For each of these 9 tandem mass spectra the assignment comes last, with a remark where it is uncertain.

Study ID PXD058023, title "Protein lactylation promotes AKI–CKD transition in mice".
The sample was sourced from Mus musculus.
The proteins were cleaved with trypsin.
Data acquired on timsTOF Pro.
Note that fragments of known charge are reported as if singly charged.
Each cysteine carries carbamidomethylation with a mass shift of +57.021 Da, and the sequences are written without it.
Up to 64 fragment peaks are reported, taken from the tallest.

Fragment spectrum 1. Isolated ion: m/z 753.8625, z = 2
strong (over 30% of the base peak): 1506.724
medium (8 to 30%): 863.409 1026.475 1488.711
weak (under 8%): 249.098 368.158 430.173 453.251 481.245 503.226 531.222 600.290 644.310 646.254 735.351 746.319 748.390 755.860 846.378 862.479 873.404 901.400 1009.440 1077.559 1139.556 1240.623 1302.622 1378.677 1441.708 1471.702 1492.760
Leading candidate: EHYTDLK[hydroxyisobutyryl]DRPF - low, 40%; or IYGFYDECKRR - very low, 20%
The fragments do not clearly separate these candidates.
Precursor neutral mass: 1505.710 Da
Fragment ions, taking the likeliest candidate: 249.098 b2-H2O; 430.173 b3; 503.226 a4; 531.222 b4; 646.254 b5; 1077.559 y8; 1240.623 y9; 1506.724 prec

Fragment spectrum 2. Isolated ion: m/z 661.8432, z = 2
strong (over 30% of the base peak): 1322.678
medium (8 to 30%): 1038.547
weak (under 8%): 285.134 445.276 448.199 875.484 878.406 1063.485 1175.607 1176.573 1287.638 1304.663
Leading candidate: FHYK[hydroxyisobutyryl]TDQGIK - high, 85%
PTMs: hydroxyisobutyrylation on K4
Mass error: +3.9 ppm
Precursor neutral mass: 1321.672 Da
Fragment ions: 285.134 b2; 445.276 y4; 448.199 b3; 875.484 y7; 878.406 b6; 1038.547 y8; 1063.485 b8; 1175.607 y9; 1176.573 b9; 1322.678 prec

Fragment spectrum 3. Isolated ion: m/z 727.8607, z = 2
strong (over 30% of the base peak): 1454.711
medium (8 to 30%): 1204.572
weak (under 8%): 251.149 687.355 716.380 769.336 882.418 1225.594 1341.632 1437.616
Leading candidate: LHPEDFPEK[hydroxyisobutyryl]EK - very low, 35%; or LHPEDFPEKEK[hydroxyisobutyryl] - very low, 5%
Localization is not certain.
Precursor neutral mass: 1453.707 Da
Fragment ions, taking the likeliest candidate: 251.149 b2; 716.380 y5; 1204.572 y9; 1341.632 y10; 1454.711 prec

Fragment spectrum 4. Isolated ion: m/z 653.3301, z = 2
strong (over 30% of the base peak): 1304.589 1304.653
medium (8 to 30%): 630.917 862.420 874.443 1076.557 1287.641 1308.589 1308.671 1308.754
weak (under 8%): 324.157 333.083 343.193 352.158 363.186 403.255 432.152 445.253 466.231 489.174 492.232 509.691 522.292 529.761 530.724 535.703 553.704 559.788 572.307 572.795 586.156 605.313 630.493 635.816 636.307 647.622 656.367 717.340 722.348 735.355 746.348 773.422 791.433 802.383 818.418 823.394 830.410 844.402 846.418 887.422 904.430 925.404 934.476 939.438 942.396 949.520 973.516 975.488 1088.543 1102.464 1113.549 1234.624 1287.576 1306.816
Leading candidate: TQK[hydroxyisobutyryl]QELEDTK - low, 40%
Precursor neutral mass: 1304.646 Da
Fragment ions: 363.186 y3; 492.232 y4; 529.761 b8^2; 572.307 b4; 605.313 y5; 717.340 y6-NH3; 844.402 y7-H2O; 862.420 y7; 1076.557 y8

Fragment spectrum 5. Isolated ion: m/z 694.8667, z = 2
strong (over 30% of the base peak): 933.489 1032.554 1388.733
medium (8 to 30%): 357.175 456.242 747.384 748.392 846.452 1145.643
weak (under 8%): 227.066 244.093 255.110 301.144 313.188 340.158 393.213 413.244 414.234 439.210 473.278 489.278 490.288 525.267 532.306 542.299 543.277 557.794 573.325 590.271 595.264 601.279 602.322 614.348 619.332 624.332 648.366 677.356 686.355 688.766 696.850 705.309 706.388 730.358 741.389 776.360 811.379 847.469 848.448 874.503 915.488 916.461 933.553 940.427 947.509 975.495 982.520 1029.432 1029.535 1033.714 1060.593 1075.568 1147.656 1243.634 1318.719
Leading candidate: DQIVSVQEEK[hydroxyisobutyryl]K - high, 85%
PTMs: hydroxyisobutyrylation on K10
Mass error: -0.5 ppm
Organism: Mus musculus
Precursor neutral mass: 1387.719 Da
Fragment ions: 227.066 b2-NH3; 244.093 b2; 357.175 b3; 414.234 int(VSVQ); 456.242 b4; 490.288 y3; 525.267 b5-H2O; 543.277 b5; 573.325 y9^2; 601.279 int(QEEK[hydroxyisobutyryl]); 619.332 y4; 624.332 b6-H2O; 686.355 prec-NH3^2; 730.358 y5-NH3; 747.384 y5; 846.452 y6; 915.488 y7-H2O; 916.461 y7-NH3; 933.489 y7; 1032.554 y8; 1145.643 y9; 1388.733 prec

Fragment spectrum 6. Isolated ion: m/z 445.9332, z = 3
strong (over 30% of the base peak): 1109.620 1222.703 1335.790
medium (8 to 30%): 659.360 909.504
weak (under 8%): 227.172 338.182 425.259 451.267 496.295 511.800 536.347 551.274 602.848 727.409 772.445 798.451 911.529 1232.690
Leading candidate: LISLHIYALHR - very high, 99%
PTMs: none
Mass error: -3.4 ppm
Organism: Mus musculus
Precursor neutral mass: 1334.778 Da
Specificity: one end was not made by the enzyme
Fragment ions: 227.172 b2; 338.182 int(SLH); 425.259 y3; 451.267 int(ISLH); 496.295 y4; 511.800 y8^2; 602.848 y10-H2O^2; 659.360 y5; 772.445 y6; 909.504 y7; 911.529 b8; 1109.620 y9; 1222.703 y10; 1335.790 prec

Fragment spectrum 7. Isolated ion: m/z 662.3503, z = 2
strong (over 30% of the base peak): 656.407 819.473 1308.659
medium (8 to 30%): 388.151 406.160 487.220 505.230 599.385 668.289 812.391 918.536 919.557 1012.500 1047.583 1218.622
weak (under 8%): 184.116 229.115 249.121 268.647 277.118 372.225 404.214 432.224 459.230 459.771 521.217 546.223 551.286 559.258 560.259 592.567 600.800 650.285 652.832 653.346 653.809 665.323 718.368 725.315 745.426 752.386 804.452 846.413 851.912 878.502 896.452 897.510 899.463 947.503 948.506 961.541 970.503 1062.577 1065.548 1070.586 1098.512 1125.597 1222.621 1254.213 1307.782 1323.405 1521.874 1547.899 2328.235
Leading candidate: EFEVYGPIK[hydroxyisobutyryl]R - high, 90%
PTMs: hydroxyisobutyrylation on K9
Mass error: -0.8 ppm
Organism: Mus musculus
Precursor neutral mass: 1322.686 Da
Fragment ions: 249.121 a2; 277.118 b2; 372.225 y2-NH3; 388.151 b3-H2O; 406.160 b3; 459.771 y7^2; 487.220 b4-H2O; 505.230 b4; 599.385 y4; 650.285 b5-H2O; 653.346 prec-H2O^2; 656.407 y5; 668.289 b5; 725.315 b6; 819.473 y6; 918.536 y7; 1047.583 y8

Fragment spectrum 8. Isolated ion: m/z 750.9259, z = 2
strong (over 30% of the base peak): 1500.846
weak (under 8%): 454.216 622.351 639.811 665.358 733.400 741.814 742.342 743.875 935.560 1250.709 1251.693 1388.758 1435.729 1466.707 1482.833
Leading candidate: IHSDIVK[hydroxyisobutyryl]TQVFK - very low, 30%; or IHSDIVKTQVFK[hydroxyisobutyryl] - very low, 5%
Localization is not certain.
Precursor neutral mass: 1499.837 Da
Fragment ions, taking the likeliest candidate: 622.351 y5; 665.358 b6; 935.560 y7; 1250.709 y10; 1500.846 prec

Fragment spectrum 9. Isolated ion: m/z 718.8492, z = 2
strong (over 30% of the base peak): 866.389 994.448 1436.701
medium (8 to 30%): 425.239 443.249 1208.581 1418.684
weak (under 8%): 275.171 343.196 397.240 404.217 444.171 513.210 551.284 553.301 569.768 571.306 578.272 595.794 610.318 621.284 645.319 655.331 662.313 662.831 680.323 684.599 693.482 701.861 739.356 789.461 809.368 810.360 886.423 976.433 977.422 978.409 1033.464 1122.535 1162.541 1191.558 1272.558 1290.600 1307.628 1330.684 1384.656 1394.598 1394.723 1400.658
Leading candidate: EVK[hydroxyisobutyryl]QGEEFEQK - high, 90%
PTMs: hydroxyisobutyrylation on K3
Mass error: +0.5 ppm
Organism: Mus musculus
Precursor neutral mass: 1435.684 Da
Fragment ions: 275.171 y2; 343.196 int(K[hydroxyisobutyryl]Q); 404.217 y3; 425.239 b3-H2O; 443.249 b3; 444.171 int(QGEE); 551.284 y4; 553.301 b4-H2O; 571.306 b4; 595.794 y9-H2O^2; 610.318 b5-H2O; 645.319 y10-H2O^2; 662.313 y5-H2O; 680.323 y5; 739.356 b6-H2O; 809.368 y6; 866.389 y7; 886.423 b7; 976.433 y8-H2O; 977.422 y8-NH3; 994.448 y8; 1162.541 b9; 1191.558 y9-NH3; 1208.581 y9; 1272.558 b10-H2O; 1290.600 b10; 1307.628 y10